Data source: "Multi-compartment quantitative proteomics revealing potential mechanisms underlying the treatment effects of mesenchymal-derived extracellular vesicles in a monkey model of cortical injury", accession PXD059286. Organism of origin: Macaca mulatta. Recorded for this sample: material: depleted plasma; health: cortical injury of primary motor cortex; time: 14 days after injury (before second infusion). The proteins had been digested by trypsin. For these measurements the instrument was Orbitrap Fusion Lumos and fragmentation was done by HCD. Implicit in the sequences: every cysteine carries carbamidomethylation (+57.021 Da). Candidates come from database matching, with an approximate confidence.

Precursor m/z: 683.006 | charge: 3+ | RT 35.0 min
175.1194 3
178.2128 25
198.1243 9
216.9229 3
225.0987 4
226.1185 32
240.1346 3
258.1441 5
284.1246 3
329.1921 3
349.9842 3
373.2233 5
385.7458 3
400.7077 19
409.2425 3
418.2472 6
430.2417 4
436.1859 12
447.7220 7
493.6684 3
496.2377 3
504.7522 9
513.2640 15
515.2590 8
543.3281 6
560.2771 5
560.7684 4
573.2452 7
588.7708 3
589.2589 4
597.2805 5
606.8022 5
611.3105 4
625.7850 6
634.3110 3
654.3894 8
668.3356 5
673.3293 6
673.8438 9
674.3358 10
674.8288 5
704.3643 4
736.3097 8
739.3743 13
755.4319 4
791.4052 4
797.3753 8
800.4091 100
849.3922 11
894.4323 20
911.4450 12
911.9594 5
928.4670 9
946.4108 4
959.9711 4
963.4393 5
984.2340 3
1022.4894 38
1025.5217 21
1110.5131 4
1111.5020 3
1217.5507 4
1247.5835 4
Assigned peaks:
mz,ion
175.12,y1
329.19,y3
430.24,y4
543.33,y5
800.41,y7
400.71,y7++
928.47,y8
1025.52,y9
513.26,y9++
911.45,y18++
959.97,y19++
226.12,b3
611.31,b7
668.34,b8
739.37,b9
1022.49,b12
560.28,b13++
504.75,y9-NH3++
198.12,a3
284.12,int. PGE
Likeliest peptide: AGPP[+15.9949]GSKGAPGEPQPCLTGPR (leaning, 70%); alternatively another sequence or form (doubtful, 30%)